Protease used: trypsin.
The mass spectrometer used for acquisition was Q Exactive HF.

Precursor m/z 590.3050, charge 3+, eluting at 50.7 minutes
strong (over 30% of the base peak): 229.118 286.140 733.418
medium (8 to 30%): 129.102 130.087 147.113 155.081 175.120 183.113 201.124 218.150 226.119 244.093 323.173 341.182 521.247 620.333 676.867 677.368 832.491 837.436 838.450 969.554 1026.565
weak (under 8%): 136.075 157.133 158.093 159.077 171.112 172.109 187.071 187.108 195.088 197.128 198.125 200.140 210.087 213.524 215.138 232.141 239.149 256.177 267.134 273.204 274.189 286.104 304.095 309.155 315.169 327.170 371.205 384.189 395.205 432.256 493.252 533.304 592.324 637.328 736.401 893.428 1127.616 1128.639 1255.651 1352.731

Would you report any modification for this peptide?
No, nothing to report.

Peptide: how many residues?
It has 18 residues.

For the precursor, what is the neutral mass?
Evaluating 3 × (m/z − 1.00728) gives 1767.893 Da.

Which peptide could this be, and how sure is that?
IDGMPGATGHVLSTSLGR
Confidence: 99%

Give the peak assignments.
{"internal PG": 155.081, "y1-NH3": 158.093, "internal TG": 159.077, "internal LG": 171.112, "y1": 175.120, "internal GH": 195.088, "a2": 201.124, "internal PGA": 226.119, "b2": 229.118, "y2": 232.141, "b3": 286.140, "internal DGM": 304.095, "internal PGATG": 384.189, "internal TGHV": 395.205, "y4": 432.256, "internal PGATGH": 521.247, "y5": 533.304, "y6": 620.333, "y14²⁺": 676.867, "y14²⁺ isotope": 677.368, "y7": 733.418, "y8": 832.491, "y9": 969.554, "y10": 1026.565, "y11": 1127.616, "y14": 1352.731}